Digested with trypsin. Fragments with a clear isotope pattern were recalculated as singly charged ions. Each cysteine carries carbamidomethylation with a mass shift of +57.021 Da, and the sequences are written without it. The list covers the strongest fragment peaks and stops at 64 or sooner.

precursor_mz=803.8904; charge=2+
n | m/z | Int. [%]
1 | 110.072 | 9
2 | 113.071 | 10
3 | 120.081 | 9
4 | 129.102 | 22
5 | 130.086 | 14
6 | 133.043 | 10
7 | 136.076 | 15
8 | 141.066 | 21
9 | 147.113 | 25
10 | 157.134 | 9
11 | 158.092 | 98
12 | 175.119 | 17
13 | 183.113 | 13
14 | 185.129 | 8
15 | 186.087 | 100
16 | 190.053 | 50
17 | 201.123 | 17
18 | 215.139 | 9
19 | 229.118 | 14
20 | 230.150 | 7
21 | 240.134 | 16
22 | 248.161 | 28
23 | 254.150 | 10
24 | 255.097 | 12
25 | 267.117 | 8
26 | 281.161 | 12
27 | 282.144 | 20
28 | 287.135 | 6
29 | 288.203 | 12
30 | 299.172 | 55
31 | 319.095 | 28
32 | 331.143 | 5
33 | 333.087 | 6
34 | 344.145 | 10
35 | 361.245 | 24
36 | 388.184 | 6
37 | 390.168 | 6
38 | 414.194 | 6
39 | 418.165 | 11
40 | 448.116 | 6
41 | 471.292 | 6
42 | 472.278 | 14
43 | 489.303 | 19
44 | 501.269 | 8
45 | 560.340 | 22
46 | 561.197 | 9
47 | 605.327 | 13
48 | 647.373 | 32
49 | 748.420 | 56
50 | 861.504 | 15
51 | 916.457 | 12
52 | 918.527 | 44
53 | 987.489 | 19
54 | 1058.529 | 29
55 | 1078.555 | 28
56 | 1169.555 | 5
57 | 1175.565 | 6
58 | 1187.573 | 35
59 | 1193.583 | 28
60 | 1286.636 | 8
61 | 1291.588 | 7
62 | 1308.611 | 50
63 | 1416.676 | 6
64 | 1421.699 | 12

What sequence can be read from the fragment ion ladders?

A precursor at m/z 803.8904 with charge 2+ means a neutral mass of 1605.766 Da.

y series, C-terminal residue first, counted from water plus a proton (19.018):
y1 147.113: +128.095 = K
y2 248.161: +101.048 = T
y3 361.245: +113.084 = L/I
y4 489.303: +128.058 = Q
y5 560.340: +71.037 = A
y6 647.373: +87.033 = S
y7 748.420: +101.047 = T
y8 861.504: +113.084 = L/I
y9 918.527: +57.023 = G
y10 1078.555: +160.028 = C(+57.02)
y11 1193.583: +115.028 = D
y12 1308.611: +115.028 = D
y13 1421.699: +113.088 = L/I
Interval from the last y ion to the full peptide (MH+): 185.07 = tentatively A + N, or G + Q, order unknown

In the b series, reading runs from the N-terminus and begins at a proton (1.007):
b2 186.087: +185.080 = tentatively A + N, or G + Q, order unknown
b3 299.172: +113.085 = L/I
b4 414.194: +115.022 = D

From these steps alone: [gap 185.080]LDDCGLTSAQLTK. Any L could be I.

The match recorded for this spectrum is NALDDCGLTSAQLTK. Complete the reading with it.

The gap of 185.080 is NA, calculated 185.080.
Peptide mass: 1605.767 Da (calculated).

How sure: 99%
Interpreted peaks: 186.087 b2, 158.092 a2, 748.420 y7, 299.172 b3, 1308.611 y12, 918.527 y9, 647.373 y6, 1193.583 y11, 248.161 y2, 1078.555 y10, 147.113 y1, 361.245 y3, 129.102 y1-H2O, 560.340 y5, 282.144 b3-NH3, 489.303 y4, 201.123 internal LD-CO, 861.504 y8, 130.086 y1-NH3, 472.278 y4-NH3, 229.118 internal LD, 1421.699 y13, 281.161 b3-H2O, 344.145 internal LDD, 133.043 imm. C(cam), 215.139 internal LT, 157.134 internal AL-CO, 185.129 internal AL, 230.150 y2-H2O, 1291.588 y12-NH3, 333.087 internal DCG, 414.194 b4, 287.135 internal SAQ, 388.184 internal TSAQ, 1175.565 y11-H2O, 471.292 y4-H2O, 448.116 internal DDCG, 331.143 internal CGL